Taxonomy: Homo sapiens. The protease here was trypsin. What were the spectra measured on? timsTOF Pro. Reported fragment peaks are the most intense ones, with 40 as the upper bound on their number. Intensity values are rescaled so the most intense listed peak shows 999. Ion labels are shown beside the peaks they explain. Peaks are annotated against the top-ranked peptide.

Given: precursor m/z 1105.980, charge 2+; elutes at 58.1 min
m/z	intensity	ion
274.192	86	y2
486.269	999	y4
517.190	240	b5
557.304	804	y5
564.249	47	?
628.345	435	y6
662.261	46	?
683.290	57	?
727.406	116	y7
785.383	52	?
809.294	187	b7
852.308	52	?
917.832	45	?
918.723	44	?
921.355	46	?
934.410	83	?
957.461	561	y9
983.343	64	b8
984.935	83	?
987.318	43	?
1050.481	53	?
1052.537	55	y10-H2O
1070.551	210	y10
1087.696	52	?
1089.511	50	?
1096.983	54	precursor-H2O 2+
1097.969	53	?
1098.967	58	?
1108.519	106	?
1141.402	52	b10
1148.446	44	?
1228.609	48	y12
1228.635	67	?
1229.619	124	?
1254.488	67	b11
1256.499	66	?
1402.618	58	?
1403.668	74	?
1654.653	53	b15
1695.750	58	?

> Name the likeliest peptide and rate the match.
DQSGEYEC[+71.0371]SALN[+0.9840]DVAAPDVR
Estimated confidence: good, 95%
Alternatives: nothing close

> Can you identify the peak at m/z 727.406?
The signal at m/z 727.406 is annotated y7: the last 7 residues (VAAPDVR), charge 1+.

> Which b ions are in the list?
b5, b7, b8, b10, b11 and b15.

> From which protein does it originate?
Opioid-binding protein/cell adhesion molecule (OPCML, Q14982), residues 195 to 214.